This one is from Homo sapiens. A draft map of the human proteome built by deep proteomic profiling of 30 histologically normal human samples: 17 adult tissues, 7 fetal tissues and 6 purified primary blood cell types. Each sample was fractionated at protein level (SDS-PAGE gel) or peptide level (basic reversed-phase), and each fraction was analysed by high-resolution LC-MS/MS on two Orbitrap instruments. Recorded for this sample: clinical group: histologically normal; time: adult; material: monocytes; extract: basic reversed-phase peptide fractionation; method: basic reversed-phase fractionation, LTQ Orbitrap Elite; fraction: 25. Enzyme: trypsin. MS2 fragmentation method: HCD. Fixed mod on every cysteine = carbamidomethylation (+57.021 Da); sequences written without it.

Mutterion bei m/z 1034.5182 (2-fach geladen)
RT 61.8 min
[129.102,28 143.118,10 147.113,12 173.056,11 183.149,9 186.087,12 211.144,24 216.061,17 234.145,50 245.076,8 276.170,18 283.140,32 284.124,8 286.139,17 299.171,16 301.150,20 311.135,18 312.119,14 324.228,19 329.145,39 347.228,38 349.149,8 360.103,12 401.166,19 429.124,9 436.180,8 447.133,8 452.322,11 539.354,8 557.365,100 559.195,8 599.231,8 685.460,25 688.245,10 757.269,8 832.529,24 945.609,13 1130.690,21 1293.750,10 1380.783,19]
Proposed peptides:
  [Carbamyl]-DGIDDESYGQIFKPIISK - near certain, 99%
Elemental formula: C92H142N22O32
Theoretical neutral mass: 2067.0161 Da
Precursor mass error: +2.8 ppm
Explained intensity: 88%
Taxon: Homo sapiens
Residues the ladder does not order: D1-G2, G9-Q10, P14-I15
Assigned peaks:
* 147.113 = y1+
* 234.145 = y2+
* 347.228 = y3+
* 557.365 = y5+
* 685.460 = y6+
* 832.529 = y7+
* 945.609 = y8+
* 1130.690 = y10+
* 1293.750 = y11+
* 1380.783 = y12+
* 216.061 = b2+
* 329.145 = b3+
* 559.195 = b5+
* 688.245 = b6+
* 129.102 = y1-H2O+
* 539.354 = y5-H2O+
* 311.135 = b3-H2O+
* 757.269 = b7-H2O+
* 301.150 = a3+
* 183.149 = int. PI-CO
* 186.087 = int. GQ
* 211.144 = int. PI
* 245.076 = int. DE
* 276.170 = int. FK
* 286.139 = int. GID
* 299.171 = int. GQI
* 324.228 = int. PII
* 349.149 = int. YGQ
* 360.103 = int. DDE
* 401.166 = int. GIDD
* 436.180 = int. SYGQ
* 447.133 = int. DDES
* 452.322 = int. KPII